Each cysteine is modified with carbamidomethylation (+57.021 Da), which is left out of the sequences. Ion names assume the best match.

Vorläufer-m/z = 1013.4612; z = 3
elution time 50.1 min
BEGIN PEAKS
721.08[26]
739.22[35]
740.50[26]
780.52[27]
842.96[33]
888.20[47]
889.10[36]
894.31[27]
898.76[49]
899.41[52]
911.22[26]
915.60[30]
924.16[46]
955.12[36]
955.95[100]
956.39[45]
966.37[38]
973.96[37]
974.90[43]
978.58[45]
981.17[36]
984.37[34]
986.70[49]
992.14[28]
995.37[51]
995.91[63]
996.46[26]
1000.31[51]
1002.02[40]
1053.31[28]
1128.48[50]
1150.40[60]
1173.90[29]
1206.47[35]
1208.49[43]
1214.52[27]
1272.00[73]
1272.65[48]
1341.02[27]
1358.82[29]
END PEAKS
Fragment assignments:
| m/z | ion |
|---|---|
| 1128.48 | y11 |
| 915.60 | y17 2+ |
| 995.91 | y18 2+ +C |
| 1150.40 | y21 2+ +PVL |
| 1214.52 | y22 2+ +Q |
| 1272.00 | y23 2+ +D |
| 1341.02 | y24 2+ +H |
| 894.31 | y24 3+ |
| 739.22 | b7 |
| 898.76 | b16 2+ |
| 955.95 | b17 2+ +D |
| 984.37 | b18 2+ +G |
| 1053.31 | y10-H2O |
| 1208.49 | b11 or b22 2+ |
Candidate sequences:
- ASISHDQPVLCSAWKDDGTTVFSGGCDK	probable
Molecular formula: C128H196N36O46S2
Share of listed intensity explained: 40%
Backbone bonds with an ion: 9 of 27
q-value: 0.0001
From protein: Protein RAE1 (RAE1, Q38942)
Residues: 67-94
Taxon: Arabidopsis thaliana
Neutral mass: 3037.362 Da
Stretches of unproven order: A1-S4, P8-L10, S12-D16, T19-K28

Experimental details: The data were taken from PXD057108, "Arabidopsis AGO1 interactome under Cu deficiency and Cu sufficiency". Material from Arabidopsis thaliana was analysed. The study searches for proteins interacting with ARGONAUTE 1 (AGO1) in Arabidopsis seedlings grown under copper deficiency or copper sufficiency. Twin-Strep-tagged AGO1 complexes from independent transgenic lines were affinity purified and identified by tandem MS, with a TST-GFP line as a control for nonspecific binding. Experimental condition: strain: Col-0; material: seedlings; time: 12 days growth; extract: Strep-Tactin affinity purification of TST-AGO1 complexes. The peptides come from proteins digested with trypsin. Acquisition details: instrument Orbitrap Fusion, fragmentation CID. MS2 resolution: low (0.5 m/z tolerance).